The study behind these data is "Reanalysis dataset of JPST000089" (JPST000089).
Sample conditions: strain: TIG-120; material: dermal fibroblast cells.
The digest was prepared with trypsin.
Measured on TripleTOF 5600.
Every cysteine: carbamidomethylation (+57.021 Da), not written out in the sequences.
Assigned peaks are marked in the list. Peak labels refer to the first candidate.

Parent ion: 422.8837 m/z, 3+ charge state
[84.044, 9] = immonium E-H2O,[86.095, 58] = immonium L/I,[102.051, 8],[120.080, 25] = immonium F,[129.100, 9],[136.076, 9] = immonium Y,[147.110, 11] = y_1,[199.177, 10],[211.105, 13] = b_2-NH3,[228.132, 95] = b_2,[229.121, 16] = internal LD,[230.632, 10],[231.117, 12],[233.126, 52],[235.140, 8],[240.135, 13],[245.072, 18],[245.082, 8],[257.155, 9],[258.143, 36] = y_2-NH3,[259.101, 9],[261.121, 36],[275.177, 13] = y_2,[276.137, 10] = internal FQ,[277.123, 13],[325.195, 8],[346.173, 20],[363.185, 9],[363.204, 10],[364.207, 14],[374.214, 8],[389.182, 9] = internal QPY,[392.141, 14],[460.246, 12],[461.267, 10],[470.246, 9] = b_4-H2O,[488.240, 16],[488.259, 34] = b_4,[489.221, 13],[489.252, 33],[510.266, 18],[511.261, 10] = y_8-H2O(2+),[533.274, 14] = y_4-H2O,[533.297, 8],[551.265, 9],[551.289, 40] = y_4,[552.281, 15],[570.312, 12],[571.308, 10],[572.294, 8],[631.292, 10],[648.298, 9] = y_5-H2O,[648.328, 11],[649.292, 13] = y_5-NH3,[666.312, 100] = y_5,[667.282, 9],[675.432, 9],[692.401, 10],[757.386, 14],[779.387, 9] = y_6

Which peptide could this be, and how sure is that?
{"VQPYLDEFQK": "almost certain, 99%"}

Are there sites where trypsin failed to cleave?
None present.